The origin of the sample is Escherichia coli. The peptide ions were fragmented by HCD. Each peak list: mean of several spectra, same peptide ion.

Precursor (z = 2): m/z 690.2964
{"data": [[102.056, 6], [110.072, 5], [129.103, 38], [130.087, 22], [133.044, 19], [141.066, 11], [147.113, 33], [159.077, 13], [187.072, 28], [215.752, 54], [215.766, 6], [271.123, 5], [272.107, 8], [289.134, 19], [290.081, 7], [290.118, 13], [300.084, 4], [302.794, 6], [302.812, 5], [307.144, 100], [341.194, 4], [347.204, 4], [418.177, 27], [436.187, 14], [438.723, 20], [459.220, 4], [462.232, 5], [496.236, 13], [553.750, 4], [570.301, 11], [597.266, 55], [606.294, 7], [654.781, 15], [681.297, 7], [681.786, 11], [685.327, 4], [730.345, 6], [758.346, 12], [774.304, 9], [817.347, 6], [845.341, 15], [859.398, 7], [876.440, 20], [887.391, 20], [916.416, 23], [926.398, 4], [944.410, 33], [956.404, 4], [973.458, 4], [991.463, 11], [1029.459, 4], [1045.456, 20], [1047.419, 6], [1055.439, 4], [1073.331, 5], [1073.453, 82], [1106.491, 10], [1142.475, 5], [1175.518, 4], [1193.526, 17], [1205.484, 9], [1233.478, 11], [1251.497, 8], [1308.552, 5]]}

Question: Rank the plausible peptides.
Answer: ADSDDNRAVEC[Carbamidomethyl]K (prob. 0.99)

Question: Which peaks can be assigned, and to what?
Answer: 147.113 -> y1 +K, 307.144 -> y2 +C[Carbamidomethyl], 436.187 -> y3 +E, 606.294 -> y5 +AV, 876.440 -> y7 +NR, 438.723 -> y7 2+, 991.463 -> y8 +D, 496.236 -> y8 2+, 1106.491 -> y9 +D, 553.750 -> y9 2+, 1193.526 -> y10 +S, 597.266 -> y10 2+, 1308.552 -> y11 +D, 654.781 -> y11 2+, 187.072 -> b2 +AD, 774.304 -> b7, 845.341 -> b8 +A, 944.410 -> b9 +V, 1073.453 -> b10 +E, 1233.478 -> b11 +C[Carbamidomethyl], 129.103 -> y1-H2O, 130.087 -> y1-NH3, 289.134 -> y2-H2O, 290.118 -> y2-NH3, 418.177 -> y3-H2O, 973.458 -> y8-H2O, 1175.518 -> y10-H2O, 926.398 -> b9-H2O, 1055.439 -> b10-H2O, 159.077 -> a2, 817.347 -> a8, 916.416 -> a9, 1045.456 -> a10, 1205.484 -> a11, 681.297 -> parent-H2O 2+, 681.786 -> parent-NH3 2+, 290.081 -> internal-EC[Carbamidomethyl], 102.056 -> immonium E, 133.044 -> immonium C(cam)

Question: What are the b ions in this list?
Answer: b2, b7, b8, b9, b10 and b11.